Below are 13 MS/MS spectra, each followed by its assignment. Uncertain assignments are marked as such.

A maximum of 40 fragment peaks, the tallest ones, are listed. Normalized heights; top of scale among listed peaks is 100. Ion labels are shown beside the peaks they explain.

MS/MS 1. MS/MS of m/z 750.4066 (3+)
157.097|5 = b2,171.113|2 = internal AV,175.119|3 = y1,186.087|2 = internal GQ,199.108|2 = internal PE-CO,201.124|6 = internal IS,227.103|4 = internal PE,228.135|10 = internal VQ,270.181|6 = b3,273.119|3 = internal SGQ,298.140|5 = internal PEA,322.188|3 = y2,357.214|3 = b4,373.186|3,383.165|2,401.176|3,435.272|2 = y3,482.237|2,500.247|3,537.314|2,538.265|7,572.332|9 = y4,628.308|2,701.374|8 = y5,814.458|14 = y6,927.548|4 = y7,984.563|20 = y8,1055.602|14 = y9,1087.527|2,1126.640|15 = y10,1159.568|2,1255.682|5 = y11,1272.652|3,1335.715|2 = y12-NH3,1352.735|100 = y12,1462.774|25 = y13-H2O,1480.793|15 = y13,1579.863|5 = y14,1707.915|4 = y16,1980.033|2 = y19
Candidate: GVISGQGAVQPEAAGILEHIFR
Match probability: 99%
Theoretical neutral mass: 2248.1964 Da | Explained intensity: 90% | Source protein: DUF3710 domain-containing protein (SRIMR7_09885, A0ABY3YWY0)

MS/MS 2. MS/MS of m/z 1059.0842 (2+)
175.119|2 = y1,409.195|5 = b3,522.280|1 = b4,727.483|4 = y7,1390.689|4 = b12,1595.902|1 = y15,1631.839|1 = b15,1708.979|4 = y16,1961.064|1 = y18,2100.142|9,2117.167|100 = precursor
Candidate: RHDLPYHVIGSDLAGVVLR
Match probability: 90%
Theoretical neutral mass: 2116.1542 Da | Explained intensity: 93%

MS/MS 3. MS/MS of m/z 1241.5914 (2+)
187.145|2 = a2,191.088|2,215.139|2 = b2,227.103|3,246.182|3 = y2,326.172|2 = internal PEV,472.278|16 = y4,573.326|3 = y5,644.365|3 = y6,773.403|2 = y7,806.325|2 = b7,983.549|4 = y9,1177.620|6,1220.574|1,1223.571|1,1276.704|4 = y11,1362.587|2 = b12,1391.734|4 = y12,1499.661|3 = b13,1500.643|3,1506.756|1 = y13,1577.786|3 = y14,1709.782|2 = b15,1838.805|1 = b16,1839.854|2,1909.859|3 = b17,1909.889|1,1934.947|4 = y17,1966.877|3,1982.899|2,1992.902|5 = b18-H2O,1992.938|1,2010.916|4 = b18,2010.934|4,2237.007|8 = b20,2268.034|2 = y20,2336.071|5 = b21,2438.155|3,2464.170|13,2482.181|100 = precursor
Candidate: TLMSDEEVADDRHPIEATPEVK
Match probability: 99%
Theoretical neutral mass: 2481.1693 Da | Explained intensity: 81% | Source protein: Cytochrome bc1 complex Rieske iron-sulfur subunit (aioB, A0ABY3Z8I0)

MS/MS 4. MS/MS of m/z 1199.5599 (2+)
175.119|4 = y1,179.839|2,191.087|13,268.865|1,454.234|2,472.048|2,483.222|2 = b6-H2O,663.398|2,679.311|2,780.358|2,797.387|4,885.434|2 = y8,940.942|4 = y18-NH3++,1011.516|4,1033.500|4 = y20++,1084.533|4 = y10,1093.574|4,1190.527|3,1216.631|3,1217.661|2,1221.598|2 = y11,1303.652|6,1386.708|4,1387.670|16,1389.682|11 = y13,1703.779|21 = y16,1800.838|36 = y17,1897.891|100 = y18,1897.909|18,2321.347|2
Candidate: SSSAPAPPPGC(cam)PAHAQNAGGPWQR
Match probability: 90%
Theoretical neutral mass: 2397.1033 Da | Explained intensity: 67% | Source protein: Cholestanetriol 26-monooxygenase (vdh1, A0ABY3YRP2)

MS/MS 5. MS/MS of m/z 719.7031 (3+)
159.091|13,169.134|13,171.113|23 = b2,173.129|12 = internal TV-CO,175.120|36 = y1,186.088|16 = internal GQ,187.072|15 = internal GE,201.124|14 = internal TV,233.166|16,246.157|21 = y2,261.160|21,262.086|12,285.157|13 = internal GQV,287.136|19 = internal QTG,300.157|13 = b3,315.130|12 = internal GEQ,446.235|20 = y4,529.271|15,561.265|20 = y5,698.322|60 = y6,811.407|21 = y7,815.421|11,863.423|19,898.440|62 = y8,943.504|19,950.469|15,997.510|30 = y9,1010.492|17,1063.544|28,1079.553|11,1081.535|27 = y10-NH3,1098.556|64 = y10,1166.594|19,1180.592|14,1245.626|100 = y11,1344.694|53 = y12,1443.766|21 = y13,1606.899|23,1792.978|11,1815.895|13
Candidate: LGEQTGQVVFTVSIHDAEAR
Match probability: 99%
Theoretical neutral mass: 2156.0862 Da | Explained intensity: 70% | Source protein: General stress protein 16U (yceD2, A0ABY3YW39)

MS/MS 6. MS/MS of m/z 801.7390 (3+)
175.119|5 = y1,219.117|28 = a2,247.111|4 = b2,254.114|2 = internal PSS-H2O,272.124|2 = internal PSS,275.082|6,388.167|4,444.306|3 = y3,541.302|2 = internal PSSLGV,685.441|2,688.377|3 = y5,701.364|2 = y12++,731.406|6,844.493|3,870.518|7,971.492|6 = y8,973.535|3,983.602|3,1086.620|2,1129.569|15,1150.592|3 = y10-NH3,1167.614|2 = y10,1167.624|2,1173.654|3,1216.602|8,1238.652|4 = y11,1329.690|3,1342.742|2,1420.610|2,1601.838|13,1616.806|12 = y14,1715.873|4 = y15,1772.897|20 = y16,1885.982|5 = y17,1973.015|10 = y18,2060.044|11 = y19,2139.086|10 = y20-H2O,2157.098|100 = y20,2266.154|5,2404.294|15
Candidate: M(ox)VPSSLGVSQYAPVPADEDLRR
Match probability: 99%
Theoretical neutral mass: 2402.1900 Da | Explained intensity: 69% | Source protein: Thiamine pyrophosphate-containing protein YdaP (ydaP, A0ABY3YWH3)

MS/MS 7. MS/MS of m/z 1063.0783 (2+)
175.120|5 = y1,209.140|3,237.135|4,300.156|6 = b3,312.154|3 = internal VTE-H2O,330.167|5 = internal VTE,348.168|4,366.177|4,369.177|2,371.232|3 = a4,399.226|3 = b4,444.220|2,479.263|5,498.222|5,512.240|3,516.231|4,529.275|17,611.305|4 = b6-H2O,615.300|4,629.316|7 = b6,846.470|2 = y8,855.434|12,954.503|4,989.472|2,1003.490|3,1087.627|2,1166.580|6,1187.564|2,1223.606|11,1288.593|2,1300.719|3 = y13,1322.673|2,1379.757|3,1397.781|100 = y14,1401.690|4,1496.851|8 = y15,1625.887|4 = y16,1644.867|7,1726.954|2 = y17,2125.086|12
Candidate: IADVTEVPGGVQLATAVTVER
Match probability: 90%
Theoretical neutral mass: 2124.1426 Da | Explained intensity: 54% | Source protein: Enoyl-CoA hydratase 1 (SRIMR7_32880, A0ABY3Z9X7)

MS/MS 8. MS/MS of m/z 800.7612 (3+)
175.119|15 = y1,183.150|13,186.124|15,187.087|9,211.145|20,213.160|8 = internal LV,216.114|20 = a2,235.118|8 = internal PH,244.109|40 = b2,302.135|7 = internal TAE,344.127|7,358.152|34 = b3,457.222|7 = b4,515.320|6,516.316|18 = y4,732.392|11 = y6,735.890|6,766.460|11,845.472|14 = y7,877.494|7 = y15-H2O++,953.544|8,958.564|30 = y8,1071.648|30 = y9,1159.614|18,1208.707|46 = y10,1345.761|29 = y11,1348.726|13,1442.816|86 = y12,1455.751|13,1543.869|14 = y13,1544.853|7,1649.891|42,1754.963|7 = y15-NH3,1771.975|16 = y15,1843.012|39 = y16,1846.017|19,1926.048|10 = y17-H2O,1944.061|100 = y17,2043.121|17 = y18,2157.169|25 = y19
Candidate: GWNVTAEVTPHHLLLTDELVR
Match probability: 99%
Theoretical neutral mass: 2399.2597 Da | Explained intensity: 75% | Source protein: Dihydroorotase (pyrC, A0ABY3ZA97)

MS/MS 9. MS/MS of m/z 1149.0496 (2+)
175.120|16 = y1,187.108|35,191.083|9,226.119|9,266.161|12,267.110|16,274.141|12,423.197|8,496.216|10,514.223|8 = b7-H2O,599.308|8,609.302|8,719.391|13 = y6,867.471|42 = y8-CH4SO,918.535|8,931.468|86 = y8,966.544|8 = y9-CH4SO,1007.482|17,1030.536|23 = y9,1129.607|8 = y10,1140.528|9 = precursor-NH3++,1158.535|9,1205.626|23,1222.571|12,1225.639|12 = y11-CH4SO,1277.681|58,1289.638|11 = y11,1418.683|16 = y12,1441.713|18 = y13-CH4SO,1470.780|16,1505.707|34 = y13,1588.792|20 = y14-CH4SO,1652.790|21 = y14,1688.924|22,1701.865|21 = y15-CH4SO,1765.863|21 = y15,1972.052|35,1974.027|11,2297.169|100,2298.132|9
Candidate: GSGSGSVLFSEC(cam)VVPDNALM(ox)VR
Match probability: 90%
Theoretical neutral mass: 2296.0828 Da | Explained intensity: 46% | Source protein: Acyl-CoA dehydrogenase YdbM (ydbM, A0ABY3ZDR6)

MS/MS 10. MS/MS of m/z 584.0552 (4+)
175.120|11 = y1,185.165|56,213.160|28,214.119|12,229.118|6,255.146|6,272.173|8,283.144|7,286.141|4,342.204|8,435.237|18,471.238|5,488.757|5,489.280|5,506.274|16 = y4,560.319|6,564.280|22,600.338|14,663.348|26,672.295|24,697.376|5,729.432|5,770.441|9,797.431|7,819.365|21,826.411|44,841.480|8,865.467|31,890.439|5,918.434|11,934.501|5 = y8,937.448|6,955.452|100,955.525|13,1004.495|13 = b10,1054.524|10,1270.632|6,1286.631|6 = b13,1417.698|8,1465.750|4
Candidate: SHGRPVSPGEPANLTLVDPAYR
Match probability: 60%

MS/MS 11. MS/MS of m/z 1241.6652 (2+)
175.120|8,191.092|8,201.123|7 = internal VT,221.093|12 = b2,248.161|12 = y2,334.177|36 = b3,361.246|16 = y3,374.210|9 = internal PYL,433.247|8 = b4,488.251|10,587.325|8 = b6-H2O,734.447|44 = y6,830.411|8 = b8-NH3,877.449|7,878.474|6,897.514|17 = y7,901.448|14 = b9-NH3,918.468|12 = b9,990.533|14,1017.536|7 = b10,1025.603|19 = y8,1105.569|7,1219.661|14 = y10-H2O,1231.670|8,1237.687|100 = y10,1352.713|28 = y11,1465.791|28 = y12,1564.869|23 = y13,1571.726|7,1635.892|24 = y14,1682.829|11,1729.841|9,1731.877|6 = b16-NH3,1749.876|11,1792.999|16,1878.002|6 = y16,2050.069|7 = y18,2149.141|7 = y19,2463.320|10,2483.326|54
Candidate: GYIVTANQAVIDPDKYPYLLTK
Match probability: 99%
Theoretical neutral mass: 2481.3155 Da | Explained intensity: 72% | Source protein: Acyl-homoserine lactone acylase QuiP (quiP, A0ABY3Z5H8)

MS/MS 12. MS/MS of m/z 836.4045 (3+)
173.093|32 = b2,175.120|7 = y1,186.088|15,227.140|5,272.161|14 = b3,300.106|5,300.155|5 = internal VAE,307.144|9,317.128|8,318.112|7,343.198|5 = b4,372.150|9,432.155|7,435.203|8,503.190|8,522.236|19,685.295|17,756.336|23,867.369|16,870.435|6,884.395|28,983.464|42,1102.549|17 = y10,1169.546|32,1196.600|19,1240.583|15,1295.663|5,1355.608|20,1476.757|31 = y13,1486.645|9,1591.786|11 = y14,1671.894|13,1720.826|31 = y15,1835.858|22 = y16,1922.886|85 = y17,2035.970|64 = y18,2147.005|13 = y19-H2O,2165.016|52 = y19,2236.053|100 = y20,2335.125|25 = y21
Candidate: TAVAELSDEDFARPSGC(cam)AGWLVR
Match probability: 99%
Theoretical neutral mass: 2506.1911 Da | Explained intensity: 60% | Source protein: Mycothiol-dependent maleylpyruvate isomerase metal-binding domain-containing protein (SRIMR7_37675, A0ABY3ZCN6)

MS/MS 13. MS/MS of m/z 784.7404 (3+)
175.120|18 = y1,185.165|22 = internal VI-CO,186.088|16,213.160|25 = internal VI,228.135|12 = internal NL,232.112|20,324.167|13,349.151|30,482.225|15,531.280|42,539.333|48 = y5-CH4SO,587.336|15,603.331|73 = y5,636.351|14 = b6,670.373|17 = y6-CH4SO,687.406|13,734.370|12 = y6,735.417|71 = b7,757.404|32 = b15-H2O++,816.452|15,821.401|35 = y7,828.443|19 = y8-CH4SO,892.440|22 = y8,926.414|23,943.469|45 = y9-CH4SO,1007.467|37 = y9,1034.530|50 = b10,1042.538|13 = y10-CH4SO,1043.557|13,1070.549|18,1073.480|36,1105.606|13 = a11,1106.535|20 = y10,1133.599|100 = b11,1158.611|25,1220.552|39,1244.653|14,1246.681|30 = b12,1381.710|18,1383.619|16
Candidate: GITNLHVPSDVIVDASMPAM(ox)IR
Match probability: 80%
Lower-ranked matches: GITNLHVPSDVIVDASM(ox)PAMIR (confidence 20%)
The site of the modification is ambiguous.
Source protein: Isocitrate dehydrogenase [NADP] (icd2, A0ABY3ZAJ5)

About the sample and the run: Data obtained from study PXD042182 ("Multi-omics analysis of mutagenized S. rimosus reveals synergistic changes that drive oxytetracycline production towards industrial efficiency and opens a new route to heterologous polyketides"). The sample under study is from Streptomyces rimosus subsp. rimosus. Cleaved with trypsin. Which instrument? Q Exactive HF. Fragment m/z values are singly charged equivalents where a charge could be assigned, and as recorded otherwise.